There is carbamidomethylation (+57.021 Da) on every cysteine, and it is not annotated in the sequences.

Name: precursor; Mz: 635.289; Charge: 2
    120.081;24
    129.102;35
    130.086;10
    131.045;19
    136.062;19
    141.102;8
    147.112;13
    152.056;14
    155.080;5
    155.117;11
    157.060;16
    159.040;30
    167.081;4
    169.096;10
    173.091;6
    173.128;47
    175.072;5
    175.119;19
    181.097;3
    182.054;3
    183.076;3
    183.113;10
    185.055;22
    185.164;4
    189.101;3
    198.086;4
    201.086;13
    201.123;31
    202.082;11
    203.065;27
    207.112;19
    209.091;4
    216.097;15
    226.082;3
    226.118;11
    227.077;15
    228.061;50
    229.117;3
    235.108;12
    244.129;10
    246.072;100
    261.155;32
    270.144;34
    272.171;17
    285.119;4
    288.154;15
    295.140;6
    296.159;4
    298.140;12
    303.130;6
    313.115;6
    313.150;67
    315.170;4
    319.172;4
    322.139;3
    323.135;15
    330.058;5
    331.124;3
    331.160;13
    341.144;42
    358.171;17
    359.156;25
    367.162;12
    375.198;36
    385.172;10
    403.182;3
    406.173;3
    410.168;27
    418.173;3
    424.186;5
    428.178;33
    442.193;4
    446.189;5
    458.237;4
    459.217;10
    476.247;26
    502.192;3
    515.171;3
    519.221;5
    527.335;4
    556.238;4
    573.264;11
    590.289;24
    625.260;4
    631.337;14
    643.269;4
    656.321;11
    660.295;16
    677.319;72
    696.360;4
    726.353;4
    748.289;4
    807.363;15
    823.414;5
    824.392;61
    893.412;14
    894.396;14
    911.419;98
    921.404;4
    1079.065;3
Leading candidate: [Carbamyl]-DSLSFSNTNNK (prob. 90%)
PTMs: carbamylation on the N-terminus; Matched intensity: 67%; Cleavages seen: 10 of 10; Organism: Mus musculus
Fragment annotation: imm(F) at 120.08, y(1)-H2O at 129.10, y(1)-NH3 at 130.09, a(1) at 131.05, y(1) at 147.11, b(1) at 159.04, int. SL-CO at 173.13, int. SL-H2O at 183.11, int. NT-H2O at 198.09, int. SL at 201.12, int. SN at 202.08, int. SF-CO at 207.11, int. NT at 216.10, b(2)-H2O at 228.06, int. SF at 235.11, y(2)-NH3 at 244.13, b(2) at 246.07, y(2) at 261.16, int. SLS-H2O at 270.14, int. SNT-H2O at 285.12, int. SLS at 288.15, int. SNT at 303.13, int. SFS at 322.14, a(3) at 331.16, b(3)-H2O at 341.14, y(3)-NH3 at 358.17, b(3) at 359.16, y(3) at 375.20, b(4)-H2O at 428.18, b(4) at 446.19, y(4)-H2O at 458.24, y(4)-NH3 at 459.22, y(4) at 476.25, y(5)-NH3 at 573.26, y(5) at 590.29, y(6)-NH3 at 660.30, y(6) at 677.32, y(7)-NH3 at 807.36, y(7) at 824.39, y(8)-H2O at 893.41, y(8)-NH3 at 894.40, y(8) at 911.42

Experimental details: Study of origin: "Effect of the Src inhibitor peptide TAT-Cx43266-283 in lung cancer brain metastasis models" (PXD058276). The sample analysed here came from Mus musculus. The sample: extract: phosphopeptides (titanium dioxide enrichment). Enzyme: trypsin. Spectra from Q Exactive.